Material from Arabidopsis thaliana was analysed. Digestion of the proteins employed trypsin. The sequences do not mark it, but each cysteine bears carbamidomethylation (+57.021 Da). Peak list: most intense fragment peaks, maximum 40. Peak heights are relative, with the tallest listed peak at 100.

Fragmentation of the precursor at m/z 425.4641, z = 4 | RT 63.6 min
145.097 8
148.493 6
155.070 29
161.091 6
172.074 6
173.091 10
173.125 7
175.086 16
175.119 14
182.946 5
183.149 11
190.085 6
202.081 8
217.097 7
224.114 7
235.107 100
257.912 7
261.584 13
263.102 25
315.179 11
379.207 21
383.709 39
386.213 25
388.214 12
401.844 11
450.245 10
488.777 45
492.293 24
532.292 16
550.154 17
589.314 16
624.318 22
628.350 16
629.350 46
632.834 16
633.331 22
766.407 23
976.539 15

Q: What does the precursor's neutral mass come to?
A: 1697.827 Da, the result of (m/z minus 1.00728) times 4.

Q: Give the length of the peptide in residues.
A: 15 residues.

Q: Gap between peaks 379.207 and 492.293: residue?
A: Delta = 113.086; match: leucine or isoleucine (L/I) (residue mass 113.084).

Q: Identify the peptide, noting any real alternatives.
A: DFATSNSPLHHLGFR
Confidence: 99%

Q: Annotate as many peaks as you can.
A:
a2 235.11
y5 629.35
y8++ 488.78
y6++ 383.71
b2 263.10
y4 492.29
y6 766.41
y11-NH3++ 624.32
y11++ iso1 633.33
y3 379.21
y11++ 632.83
y10++ 589.31
y9++ 532.29
y8 976.54
y1 175.12
y5++ 315.18
int. AT 173.09
int. AT-CO 145.10
int. SN 202.08

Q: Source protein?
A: Uncharacterized protein (C24_LOCUS7997, A0A5S9WZ03), residues 2949 to 2963 (not unique: other genes encoding it, 4).

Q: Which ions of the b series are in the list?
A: b2.

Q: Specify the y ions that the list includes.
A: y1, y3, y4, y5, y6, y8, y9, y10 and y11.

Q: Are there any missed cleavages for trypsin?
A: It has none.